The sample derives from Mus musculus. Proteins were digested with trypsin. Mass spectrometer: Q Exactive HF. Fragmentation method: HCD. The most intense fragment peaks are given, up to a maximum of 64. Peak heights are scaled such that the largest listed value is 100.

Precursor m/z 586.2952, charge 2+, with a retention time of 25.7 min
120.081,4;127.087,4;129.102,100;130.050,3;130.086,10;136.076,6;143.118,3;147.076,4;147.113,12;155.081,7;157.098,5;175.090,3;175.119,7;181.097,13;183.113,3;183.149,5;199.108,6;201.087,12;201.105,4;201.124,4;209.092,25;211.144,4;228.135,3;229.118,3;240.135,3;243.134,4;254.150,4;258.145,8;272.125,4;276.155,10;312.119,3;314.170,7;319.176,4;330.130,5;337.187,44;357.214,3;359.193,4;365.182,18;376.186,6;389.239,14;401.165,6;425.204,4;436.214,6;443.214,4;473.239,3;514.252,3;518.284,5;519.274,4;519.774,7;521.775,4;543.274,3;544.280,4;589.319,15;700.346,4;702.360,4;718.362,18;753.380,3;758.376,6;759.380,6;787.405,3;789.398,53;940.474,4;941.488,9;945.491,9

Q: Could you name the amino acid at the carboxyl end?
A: K = lysine.

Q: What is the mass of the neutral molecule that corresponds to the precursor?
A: 1170.576 Da, found by subtracting 1.00728 from the m/z and multiplying the difference by 2.

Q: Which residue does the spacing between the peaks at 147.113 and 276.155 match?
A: A residue mass of 129.043, that of glutamate (E), matches the observed gap of 129.042.

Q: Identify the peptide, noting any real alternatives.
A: EPGVAEAELEK [99%]

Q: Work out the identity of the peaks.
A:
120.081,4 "?";127.087,4 "?";129.102,100 "y1-H2O";130.050,3 "?";130.086,10 "y1-NH3";136.076,6 "?";143.118,3 "?";147.076,4 "?";147.113,12 "y1";155.081,7 "?";157.098,5 "?";175.090,3 "?";175.119,7 "?";181.097,13 "?";183.113,3 "?";183.149,5 "?";199.108,6 "a2";201.087,12 "?";201.105,4 "?";201.124,4 "?";209.092,25 "b2-H2O";211.144,4 "?";228.135,3 "int. GVA";229.118,3 "?";240.135,3 "?";243.134,4 "?";254.150,4 "int. PGV";258.145,8 "y2-H2O";272.125,4 "int. AEA";276.155,10 "y2";312.119,3 "int. EAE-H2O";314.170,7 "int. AEL";319.176,4 "?";330.130,5 "int. EAE";337.187,44 "?";357.214,3 "?";359.193,4 "?";365.182,18 "b4-H2O";376.186,6 "?";389.239,14 "y3";401.165,6 "int. AEAE";425.204,4 "?";436.214,6 "?";443.214,4 "int. EAEL";473.239,3 "?";514.252,3 "?";518.284,5 "y4";519.274,4 "?";519.774,7 "?";521.775,4 "y10++";543.274,3 "?";544.280,4 "?";589.319,15 "y5";700.346,4 "y6-H2O";702.360,4 "?";718.362,18 "y6";753.380,3 "?";758.376,6 "?";759.380,6 "?";787.405,3 "?";789.398,53 "y7";940.474,4 "?";941.488,9 "?";945.491,9 "y9"

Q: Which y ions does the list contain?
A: y1, y2, y3, y4, y5, y6, y7, y9 and y10.

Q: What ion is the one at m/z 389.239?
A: Assignment for m/z 389.239: y3, i.e. the last 3 residues (LEK), charge 1+.